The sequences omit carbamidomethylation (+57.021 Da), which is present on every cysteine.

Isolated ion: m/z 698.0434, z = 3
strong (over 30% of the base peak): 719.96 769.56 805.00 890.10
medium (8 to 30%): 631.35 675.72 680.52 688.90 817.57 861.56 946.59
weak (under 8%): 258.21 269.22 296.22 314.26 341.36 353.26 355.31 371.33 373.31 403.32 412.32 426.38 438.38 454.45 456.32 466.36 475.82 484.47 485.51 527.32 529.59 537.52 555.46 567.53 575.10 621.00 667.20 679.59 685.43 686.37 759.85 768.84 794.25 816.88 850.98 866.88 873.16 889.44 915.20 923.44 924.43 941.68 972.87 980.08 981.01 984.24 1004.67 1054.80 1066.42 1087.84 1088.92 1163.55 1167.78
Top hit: SLLGIAVPTQIATHDSDFAK(+8) (prob. 99%)
Modifications: a heavy SILAC label on K20
Calculated mass: 2091.1092 Da
Mass error: -0.4 ppm
Matched intensity: 63%
Bonds covered: 7 of 19
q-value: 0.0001
Measured neutral mass: 2091.108 Da
Ions assigned:
- y11(2+), 621.00
- y13(2+), 719.96
- y14(2+), 769.56
- y15(2+), 805.00
- y16(2+), 861.56
- y17(2+), 890.10
- y18(2+), 946.59
- y18(3+), 631.35
- b4, 371.33
- b5, 484.47
- b6, 555.46
- b4-18, 353.26
- b5-18, 466.36
- b5 isotope, 485.51

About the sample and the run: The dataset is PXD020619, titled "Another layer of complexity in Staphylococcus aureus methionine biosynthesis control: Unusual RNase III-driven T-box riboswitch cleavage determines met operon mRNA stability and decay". The biological source of the sample is Staphylococcus aureus subsp. aureus str. Newman. Conditions of this sample: strain: Newman; material: cells; medium: chemically defined medium without methionine; treatment: methionine addition after methionine deprivation; dose: 10 mM methionine. The protease used was trypsin. Low-resolution MS/MS; allow 0.5 m/z on fragment masses.